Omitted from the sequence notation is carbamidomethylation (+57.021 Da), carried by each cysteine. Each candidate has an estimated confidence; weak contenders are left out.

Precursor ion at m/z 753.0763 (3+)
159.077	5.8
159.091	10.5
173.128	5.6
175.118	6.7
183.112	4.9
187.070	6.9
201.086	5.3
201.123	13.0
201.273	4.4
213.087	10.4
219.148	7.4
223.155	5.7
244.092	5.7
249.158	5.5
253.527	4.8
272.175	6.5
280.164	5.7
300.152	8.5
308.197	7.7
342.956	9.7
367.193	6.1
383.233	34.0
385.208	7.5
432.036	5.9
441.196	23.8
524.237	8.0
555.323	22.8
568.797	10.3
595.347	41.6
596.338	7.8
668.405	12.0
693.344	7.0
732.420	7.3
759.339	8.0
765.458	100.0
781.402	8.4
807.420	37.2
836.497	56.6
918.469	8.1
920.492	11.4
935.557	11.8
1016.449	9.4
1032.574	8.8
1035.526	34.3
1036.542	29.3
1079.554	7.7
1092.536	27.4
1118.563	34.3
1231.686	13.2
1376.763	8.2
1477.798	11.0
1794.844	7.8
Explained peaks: 159.077 is a2 | 187.070 is b2 | 308.197 is internal PPL | 383.233 is y7 2+ | 385.208 is internal PLSS | 441.196 is internal PDLD | 555.323 is y5 | 668.405 is y6 | 765.458 is y7 | 781.402 is b8 | 836.497 is y8 | 935.557 is y9
Best hit: ADPPLSSLPDLDTVAPLTHLGK [90%]
Modified residues: none
Precursor error: +3.1 ppm
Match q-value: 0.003
Source protein: LRRC16 (MEDL_34273, A0A8S3SGV3)
Protein positions: 909-930
Taxon: Mytilus edulis

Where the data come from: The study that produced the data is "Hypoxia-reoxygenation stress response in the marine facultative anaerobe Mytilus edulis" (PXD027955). Biological source: Mytilus edulis. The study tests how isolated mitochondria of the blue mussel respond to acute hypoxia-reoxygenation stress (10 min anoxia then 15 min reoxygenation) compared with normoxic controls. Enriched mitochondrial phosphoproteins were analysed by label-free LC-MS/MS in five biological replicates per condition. The enzyme used for digestion was trypsin. What were the spectra measured on? Q Exactive.